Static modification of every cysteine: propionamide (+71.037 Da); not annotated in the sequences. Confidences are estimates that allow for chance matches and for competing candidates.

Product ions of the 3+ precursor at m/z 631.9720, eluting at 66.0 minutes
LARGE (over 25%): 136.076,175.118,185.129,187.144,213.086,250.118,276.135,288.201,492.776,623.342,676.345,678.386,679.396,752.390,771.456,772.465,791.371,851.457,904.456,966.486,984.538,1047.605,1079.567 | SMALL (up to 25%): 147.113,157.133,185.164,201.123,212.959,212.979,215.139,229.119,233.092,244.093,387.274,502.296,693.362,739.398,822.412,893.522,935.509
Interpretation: GAFLAASDQELDCDVLR (confident)
Formula: C80H128N22O29S
Calculated mass: 1892.8938 Da
Bond coverage: 8 of 16
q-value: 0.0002
Protein match: Serpin family D member 1 (SERPIND1, F6R4P6)
Taxon: Bos taurus
Measured neutral mass: 1892.894 Da
Annotation: {"175.118": "y1", "276.135": "b3", "288.201": "y2", "387.274": "y3", "502.296": "y4", "676.345": "y5", "791.371": "y6", "904.456": "y7"}
Probably mixed in: LALDVEIATYR (2+), giving b2 185.129, y6 752.390, y7 851.457, y8 966.486, y9 1079.567

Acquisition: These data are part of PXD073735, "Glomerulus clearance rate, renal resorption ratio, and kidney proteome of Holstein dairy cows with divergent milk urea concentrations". Material from Bos taurus was analysed. Conditions of this sample: strain: German Holstein; material: kidney cortex and medulla; medium: total mixed ration, 15% crude protein. Proteins were cut into peptides with trypsin. Analysis was carried out on Q Exactive HF.